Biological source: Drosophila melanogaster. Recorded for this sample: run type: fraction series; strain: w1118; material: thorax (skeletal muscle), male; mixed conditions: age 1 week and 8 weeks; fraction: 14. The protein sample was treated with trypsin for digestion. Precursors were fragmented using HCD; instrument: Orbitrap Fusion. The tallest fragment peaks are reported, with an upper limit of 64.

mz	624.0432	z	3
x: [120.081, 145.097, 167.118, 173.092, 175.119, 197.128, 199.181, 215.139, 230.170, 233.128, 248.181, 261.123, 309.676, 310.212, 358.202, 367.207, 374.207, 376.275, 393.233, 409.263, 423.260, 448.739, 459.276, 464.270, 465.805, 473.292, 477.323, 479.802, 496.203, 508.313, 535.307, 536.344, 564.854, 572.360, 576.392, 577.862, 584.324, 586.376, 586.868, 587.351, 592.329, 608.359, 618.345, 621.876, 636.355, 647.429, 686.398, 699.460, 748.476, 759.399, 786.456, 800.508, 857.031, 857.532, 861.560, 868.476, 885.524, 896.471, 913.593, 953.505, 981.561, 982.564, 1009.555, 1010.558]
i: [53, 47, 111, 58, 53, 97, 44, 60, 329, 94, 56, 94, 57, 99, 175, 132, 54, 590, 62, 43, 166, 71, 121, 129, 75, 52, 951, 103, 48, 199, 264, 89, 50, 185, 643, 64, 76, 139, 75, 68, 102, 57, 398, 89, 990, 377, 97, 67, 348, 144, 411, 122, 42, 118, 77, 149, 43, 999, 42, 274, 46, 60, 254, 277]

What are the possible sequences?
(tmt)-YAATPYLLTAVTK(tmt), 99%

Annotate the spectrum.
AT-CO internal = 145.10, AT internal = 173.09, LT-H2O internal = 197.13, LT internal = 215.14, whole tag = 230.17, PY-CO internal = 233.13, PY internal = 261.12, PYL internal = 374.21, y1+ = 376.28, b1+ = 393.23, b2+ = 464.27, y2+ = 477.32, b3+ = 535.31, y3+ = 576.39, a4+ = 608.36, b4-H2O+ = 618.35, b4+ = 636.36, y4+ = 647.43, y5+ = 748.48, y6+ = 861.56, a6+ = 868.48, b6+ = 896.47, a7+ = 981.56, b7+ = 1009.56, b7+ isotope = 1010.56

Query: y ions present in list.
y1, y2, y3, y4, y5 and y6.

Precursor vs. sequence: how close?
A theoretical m/z of 624.0412 puts the error at +3.2 ppm.

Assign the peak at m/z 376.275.
You are looking at y1+ at m/z 376.275, which corresponds to the last residue (K), charge 1+.